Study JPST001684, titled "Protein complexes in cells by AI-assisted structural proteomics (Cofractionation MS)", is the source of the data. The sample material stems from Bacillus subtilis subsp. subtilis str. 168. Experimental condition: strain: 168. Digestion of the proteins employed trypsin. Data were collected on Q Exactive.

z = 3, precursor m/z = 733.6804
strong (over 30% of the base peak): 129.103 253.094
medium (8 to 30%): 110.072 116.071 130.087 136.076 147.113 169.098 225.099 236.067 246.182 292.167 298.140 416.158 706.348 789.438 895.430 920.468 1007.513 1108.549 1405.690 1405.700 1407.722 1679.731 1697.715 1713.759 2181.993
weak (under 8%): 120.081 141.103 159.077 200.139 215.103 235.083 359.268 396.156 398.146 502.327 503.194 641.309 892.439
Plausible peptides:
#1 DHYSYKPAETSMSAEE(me)LVK | 85%
Calculated monoisotopic mass: 2198.0201 Da | Precursor error: -0.4 ppm | Explained intensity: 74% | Cleavages seen: 12 of 18 | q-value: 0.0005 | Source protein: Uncharacterized protein YjoA (yjoA, O34334) | Protein positions: 28-46 | Neutral mass: 2198.019 Da
Peak identities: y1 (147.113) | y2 (246.182) | y3 (359.268) | y4 (502.327) | y7 (789.438) | y8 (920.468) | y9 (1007.513) | y10 (1108.549) | y13 (1405.690) | y16^2+ (892.439) | b2 (253.094) | b3 (416.158) | b4 (503.194) | b15 (1697.715) | y1-H2O (129.103) | y1-NH3 (130.087) | b2-H2O (235.083) | b3-H2O (398.146) | a2 (225.099) | PA-CO internal (141.103) | SA internal (159.077) | PA internal (169.098) | YK internal (292.167) | PAE internal (298.140) | imm H (110.072) | imm Y (136.076)